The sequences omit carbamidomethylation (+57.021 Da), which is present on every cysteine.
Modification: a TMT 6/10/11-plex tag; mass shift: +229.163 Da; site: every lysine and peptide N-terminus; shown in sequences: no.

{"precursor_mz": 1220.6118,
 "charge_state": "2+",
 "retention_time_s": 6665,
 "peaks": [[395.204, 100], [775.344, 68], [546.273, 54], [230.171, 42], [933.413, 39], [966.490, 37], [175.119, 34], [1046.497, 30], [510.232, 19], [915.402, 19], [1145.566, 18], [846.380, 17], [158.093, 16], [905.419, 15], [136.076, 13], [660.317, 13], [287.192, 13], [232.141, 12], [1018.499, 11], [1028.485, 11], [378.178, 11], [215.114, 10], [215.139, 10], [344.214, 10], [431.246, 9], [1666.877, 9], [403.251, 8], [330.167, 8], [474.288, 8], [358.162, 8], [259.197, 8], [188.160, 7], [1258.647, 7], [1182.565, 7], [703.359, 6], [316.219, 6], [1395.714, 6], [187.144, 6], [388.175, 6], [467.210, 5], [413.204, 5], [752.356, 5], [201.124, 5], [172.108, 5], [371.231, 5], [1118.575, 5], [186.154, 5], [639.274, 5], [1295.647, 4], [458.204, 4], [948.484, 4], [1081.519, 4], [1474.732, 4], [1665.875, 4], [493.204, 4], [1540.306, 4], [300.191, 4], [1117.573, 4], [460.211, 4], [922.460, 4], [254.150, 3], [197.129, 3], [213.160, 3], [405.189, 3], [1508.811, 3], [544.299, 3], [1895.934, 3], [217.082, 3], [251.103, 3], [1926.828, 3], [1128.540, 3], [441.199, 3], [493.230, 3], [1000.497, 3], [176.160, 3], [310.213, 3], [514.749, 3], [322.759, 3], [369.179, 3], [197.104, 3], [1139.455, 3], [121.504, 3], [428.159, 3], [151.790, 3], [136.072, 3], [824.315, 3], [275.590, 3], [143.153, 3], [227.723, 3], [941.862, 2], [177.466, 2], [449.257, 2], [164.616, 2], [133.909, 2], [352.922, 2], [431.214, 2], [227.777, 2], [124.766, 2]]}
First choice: GGSDNDASLVITDLTLEDYGR - secure, 99%
Chemical formula: C100[13C]4H167N26[15N]O40 | Calculated mass: 2439.1968 Da | Share of listed intensity explained: 82% | Backbone bonds with an ion: 19 of 20 | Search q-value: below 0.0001 | Organism: Mus musculus | Residues the ladder does not order: L14-T15
Ion assignments: imm Y = 136.076 | y1-17 = 158.093 | y1 = 175.119 | internal IT-28 = 187.144 | internal IT-18 = 197.129 | internal SL = 201.124 | internal LV = 213.160 | y2-17 = 215.114 | internal IT = 215.139 | internal TD = 217.082 | intact tag = 230.171 | y2 = 232.141 | a1 = 259.197 | b1 = 287.192 | internal SLV = 300.191 | a2 = 316.219 | internal ITD = 330.167 | b2 = 344.214 | internal LED = 358.162 | internal ASLV = 371.231 | y3-17 = 378.178 | y3 = 395.204 | a3 = 403.251 | internal TDLT = 431.214 | b3 = 431.246 | y4-17 = 493.204 | y4 = 510.232 | b4 = 546.273 | y5 = 639.274 | b5 = 660.317 | y6 = 752.356 | b6 = 775.344 | b7 = 846.380 | a8 = 905.419 | b8-18 = 915.402 | b8 = 933.413 | y8-18 = 948.484 | y8 = 966.490 | a9 = 1018.499 | b9-18 = 1028.485 | b9 = 1046.497 | y9 = 1081.519 | a10 = 1117.573 | a10+i = 1118.575 | b10-17 = 1128.540 | b10 = 1145.566 | y10 = 1182.565 | b11 = 1258.647 | y11 = 1295.647 | b13 = 1474.732 | y15 = 1665.875

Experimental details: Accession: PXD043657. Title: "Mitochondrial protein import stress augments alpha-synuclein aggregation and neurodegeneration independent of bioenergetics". Origin (species): Mus musculus. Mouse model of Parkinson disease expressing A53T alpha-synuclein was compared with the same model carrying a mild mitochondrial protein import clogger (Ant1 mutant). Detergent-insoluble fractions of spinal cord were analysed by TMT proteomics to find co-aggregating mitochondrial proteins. Sample conditions: material: spinal cord, Triton X-100 insoluble fraction; extract: 0.5% Triton X-100 insoluble fraction. Proteins were subjected to digestion with trypsin. Instrument used: Orbitrap Fusion Lumos.